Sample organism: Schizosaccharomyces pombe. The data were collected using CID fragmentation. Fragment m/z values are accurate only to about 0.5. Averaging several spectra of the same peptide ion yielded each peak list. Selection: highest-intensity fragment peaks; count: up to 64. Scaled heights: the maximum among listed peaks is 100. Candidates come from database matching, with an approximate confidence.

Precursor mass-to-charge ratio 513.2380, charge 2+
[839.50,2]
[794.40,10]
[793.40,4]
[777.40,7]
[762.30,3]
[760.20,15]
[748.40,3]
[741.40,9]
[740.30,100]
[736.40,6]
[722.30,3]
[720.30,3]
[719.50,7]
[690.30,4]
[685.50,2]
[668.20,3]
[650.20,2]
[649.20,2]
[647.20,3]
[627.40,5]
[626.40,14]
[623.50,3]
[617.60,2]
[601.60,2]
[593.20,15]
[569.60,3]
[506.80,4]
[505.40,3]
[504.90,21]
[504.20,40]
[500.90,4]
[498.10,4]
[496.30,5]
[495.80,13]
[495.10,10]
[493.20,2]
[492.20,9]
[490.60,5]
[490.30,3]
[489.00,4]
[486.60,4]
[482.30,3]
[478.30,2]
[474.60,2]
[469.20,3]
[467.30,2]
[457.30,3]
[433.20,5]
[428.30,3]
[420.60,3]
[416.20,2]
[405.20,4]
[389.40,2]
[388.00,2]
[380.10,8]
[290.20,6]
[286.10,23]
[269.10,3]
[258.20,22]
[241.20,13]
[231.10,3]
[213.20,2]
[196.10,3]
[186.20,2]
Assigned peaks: y2 at 290.20, y4 at 492.20, y5 at 593.20, y6 at 740.30, b2 at 286.10, b3 at 433.20, b6 at 736.40, y6-H2O at 722.30, a2 at 258.20, parent-H2O++ at 504.20, y4 iso1 at 493.20, y6 iso1 at 741.40
Peptide matches: {"WVFTSDDR": "99%"}
Modifications: none